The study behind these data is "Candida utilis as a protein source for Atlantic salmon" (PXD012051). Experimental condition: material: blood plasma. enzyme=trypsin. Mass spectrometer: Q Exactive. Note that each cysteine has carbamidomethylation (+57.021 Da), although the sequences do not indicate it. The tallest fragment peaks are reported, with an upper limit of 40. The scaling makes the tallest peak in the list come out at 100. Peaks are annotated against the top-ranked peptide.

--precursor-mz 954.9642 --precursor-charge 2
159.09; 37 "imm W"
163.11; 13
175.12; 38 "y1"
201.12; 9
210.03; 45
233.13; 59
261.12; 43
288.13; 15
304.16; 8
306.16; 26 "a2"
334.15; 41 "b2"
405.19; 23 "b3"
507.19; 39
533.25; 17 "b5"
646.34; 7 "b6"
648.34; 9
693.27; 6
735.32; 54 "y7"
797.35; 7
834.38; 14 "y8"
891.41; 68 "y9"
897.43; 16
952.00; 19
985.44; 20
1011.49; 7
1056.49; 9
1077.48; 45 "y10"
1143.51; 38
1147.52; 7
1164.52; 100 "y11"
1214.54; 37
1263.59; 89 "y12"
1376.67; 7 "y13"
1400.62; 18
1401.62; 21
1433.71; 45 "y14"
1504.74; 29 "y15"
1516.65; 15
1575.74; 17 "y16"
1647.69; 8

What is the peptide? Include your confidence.
FWAAGIVSWGVGCGQTGR (99%)